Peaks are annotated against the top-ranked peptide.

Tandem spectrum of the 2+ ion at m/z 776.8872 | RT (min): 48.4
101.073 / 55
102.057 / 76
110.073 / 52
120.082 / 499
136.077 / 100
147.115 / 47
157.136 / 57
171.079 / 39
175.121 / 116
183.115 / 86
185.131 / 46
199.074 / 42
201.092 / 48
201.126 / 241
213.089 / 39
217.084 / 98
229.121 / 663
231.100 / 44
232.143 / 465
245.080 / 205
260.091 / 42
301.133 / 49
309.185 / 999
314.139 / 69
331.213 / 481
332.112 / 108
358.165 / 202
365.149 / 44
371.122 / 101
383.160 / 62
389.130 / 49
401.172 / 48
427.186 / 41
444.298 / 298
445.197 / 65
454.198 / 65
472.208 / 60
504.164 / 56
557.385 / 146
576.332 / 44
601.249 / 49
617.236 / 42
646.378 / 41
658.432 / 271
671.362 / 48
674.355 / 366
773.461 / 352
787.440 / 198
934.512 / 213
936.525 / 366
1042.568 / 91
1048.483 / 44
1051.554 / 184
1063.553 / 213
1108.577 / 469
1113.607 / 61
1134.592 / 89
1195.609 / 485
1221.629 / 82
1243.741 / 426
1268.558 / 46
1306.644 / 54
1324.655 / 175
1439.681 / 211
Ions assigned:
  102.057 Imm-E
  136.077 Imm-Y
  175.121 y1+
  199.074 internal-ES-H2O
  201.126 a2+
  217.084 internal-ES
  229.121 b2+
  232.143 y2+
  245.080 internal-DE
  260.091 internal-SGD
  331.213 y3+
  332.112 internal-DES
  358.165 b3+
  427.186 b4-H2O+
  444.298 y4+
  445.197 b4+
  557.385 y5+
  658.432 y6+
  773.461 y7+
  936.525 y8+
  1051.554 y9+
  1108.577 y10+
  1195.609 y11+
  1306.644 y12-H2O+
  1324.655 y12+
  1439.681 y13+
First choice: IDESGDYDTLIVGR
How sure: confident, 99%
Also possible: none
Mods: none
Chemical formula: C66H105N17O26
Calculated mass: 1551.7417 Da
Intensity explained: 56%
Precursor neutral mass: 1551.760 Da
Order not shown by the fragments: none

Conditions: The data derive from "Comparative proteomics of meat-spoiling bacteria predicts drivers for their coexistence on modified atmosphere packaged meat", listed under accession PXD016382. For digestion, trypsin was used. Peptides were fragmented with HCD and the spectra were recorded on Q Exactive HF-X.